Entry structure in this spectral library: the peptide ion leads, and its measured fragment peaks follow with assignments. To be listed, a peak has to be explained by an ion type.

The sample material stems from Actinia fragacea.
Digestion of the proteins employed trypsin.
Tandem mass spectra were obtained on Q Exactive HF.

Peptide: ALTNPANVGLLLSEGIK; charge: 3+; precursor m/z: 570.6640
"102.055","22.1" E immonium
"129.102","28.0" y1-H2O
"130.086","17.1" y1-NH3
"141.102","6.9" internal PA-CO
"147.112","31.4" y1
"157.133","47.3" a2
"169.096","8.5" internal PA
"185.128","33.9" b2
"186.123","8.9" internal NV-CO
"187.143","8.7" internal LT-CO
"199.180","17.8" internal LL-CO
"201.123","59.4" internal LS
"214.118","8.9" internal NV
"215.139","10.1" internal LT
"216.097","13.6" internal TN
"227.175","11.0" internal LL
"274.103","9.1" internal SEG
"283.138","23.3" internal NPA
"317.216","34.4" y3
"382.207","14.5" b4-H2O
"387.187","6.3" internal LSEG
"446.259","9.8" y4
"533.291","58.0" y5
"646.375","100.0" y6
"665.327","12.6" b7-NH3
"682.347","19.5" b7
"759.456","64.7" y7
"820.427","11.1" b9-H2O
"821.412","9.9" b9-NH3
"838.439","14.5" b9
"872.541","18.1" y8
"929.562","52.2" y9
"934.500","7.9" b10-NH3
Reliability: firm